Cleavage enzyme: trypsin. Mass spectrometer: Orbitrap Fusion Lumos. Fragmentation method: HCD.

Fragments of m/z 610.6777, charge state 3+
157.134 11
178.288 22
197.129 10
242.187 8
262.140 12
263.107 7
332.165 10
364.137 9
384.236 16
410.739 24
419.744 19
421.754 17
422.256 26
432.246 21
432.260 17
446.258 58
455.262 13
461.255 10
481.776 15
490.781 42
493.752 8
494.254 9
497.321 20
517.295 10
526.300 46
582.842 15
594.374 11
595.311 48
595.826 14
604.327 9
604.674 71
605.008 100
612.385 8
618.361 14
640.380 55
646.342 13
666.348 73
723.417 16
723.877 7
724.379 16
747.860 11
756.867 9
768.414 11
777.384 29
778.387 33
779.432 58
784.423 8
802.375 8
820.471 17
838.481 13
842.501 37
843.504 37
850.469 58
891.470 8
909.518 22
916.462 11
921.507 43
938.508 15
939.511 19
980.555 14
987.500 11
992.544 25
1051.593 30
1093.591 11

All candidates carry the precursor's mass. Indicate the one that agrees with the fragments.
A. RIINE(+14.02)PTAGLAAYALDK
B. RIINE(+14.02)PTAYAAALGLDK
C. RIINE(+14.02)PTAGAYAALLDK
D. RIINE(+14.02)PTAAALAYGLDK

Best fit: D
Series b and y, matched ions: 14 for A, 14 for B, 13 for C and 24 for D.

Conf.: 90%
Fragment ions: 262.14: y(2) | 410.74: b(7)-H2O++ | 419.74: b(7)++ | 432.25: y(4) | 446.26: b(8)-H2O++ | 455.26: b(8)++ | 461.26: y(9)++ | 481.78: b(9)-H2O++ | 490.78: b(9)++ | 497.32: b(4) | 517.30: b(10)-H2O++ | 526.30: b(10)++ | 582.84: b(11)++ | 595.31: y(5) | 595.83: y(12)++ | 604.67: p-H2O+++ | 605.01: p-NH3+++ | 612.39: a(5) | 618.36: b(12)++ | 640.38: b(5) | 666.35: y(6) | 724.38: y(14)++ | 779.43: y(7) | 820.47: b(7)-H2O | 838.48: b(7) | 850.47: y(8) | 909.52: b(8) | 921.51: y(9) | 980.56: b(9) | 992.54: y(10) | 1051.59: b(10) | 1093.59: y(11)